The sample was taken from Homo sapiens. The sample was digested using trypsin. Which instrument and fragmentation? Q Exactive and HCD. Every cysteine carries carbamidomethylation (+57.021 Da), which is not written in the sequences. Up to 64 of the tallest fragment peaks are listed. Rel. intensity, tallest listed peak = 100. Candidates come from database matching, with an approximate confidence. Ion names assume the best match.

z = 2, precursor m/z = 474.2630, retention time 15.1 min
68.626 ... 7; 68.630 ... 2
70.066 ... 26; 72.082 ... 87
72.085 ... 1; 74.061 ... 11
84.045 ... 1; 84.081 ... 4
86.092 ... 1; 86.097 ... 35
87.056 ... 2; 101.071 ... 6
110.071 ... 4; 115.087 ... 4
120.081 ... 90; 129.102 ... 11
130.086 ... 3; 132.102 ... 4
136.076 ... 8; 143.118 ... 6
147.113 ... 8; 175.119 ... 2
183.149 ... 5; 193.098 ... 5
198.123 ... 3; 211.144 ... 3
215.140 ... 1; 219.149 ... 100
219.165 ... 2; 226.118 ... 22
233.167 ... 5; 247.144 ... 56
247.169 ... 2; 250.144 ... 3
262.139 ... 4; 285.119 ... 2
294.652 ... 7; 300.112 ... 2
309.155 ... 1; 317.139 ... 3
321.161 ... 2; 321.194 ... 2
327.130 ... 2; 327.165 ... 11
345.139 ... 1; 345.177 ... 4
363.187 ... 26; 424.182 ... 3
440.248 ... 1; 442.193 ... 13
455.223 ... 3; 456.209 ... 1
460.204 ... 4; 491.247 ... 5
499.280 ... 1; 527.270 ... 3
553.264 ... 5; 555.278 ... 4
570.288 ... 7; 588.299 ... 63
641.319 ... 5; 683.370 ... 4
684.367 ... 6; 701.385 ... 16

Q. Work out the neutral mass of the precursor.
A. 946.511 Da, which is the difference m/z − 1.00728 multiplied by 2.

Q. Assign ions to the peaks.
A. 147.113 -> y1, 262.139 -> y2, 363.187 -> y3, 491.247 -> y4, 588.299 -> y5, 294.652 -> y5++, 701.385 -> y6, 247.144 -> b2, 129.102 -> y1-H2O, 130.086 -> y1-NH3, 345.177 -> y3-H2O, 570.288 -> y5-H2O, 683.370 -> y6-H2O, 219.149 -> a2, 183.149 -> int LP-CO, 198.123 -> int PQ-CO, 211.144 -> int LP, 226.118 -> int PQ, 309.155 -> int PQT-H2O, 327.130 -> int QTD-H2O, 327.165 -> int PQT, 345.139 -> int QTD, 440.248 -> int LPQT, 442.193 -> int PQTD, 70.066 -> imm P, 72.082 -> imm V, 74.061 -> imm T, 84.045 -> imm Q-NH3, 84.081 -> imm K-NH3, 86.097 -> imm L/I, 101.071 -> imm Q, 120.081 -> imm F

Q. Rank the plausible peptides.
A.
- VFLPQTDK: firm, 99%

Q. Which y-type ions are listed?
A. y1, y2, y3, y4, y5 and y6.

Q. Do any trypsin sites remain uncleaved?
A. No, none.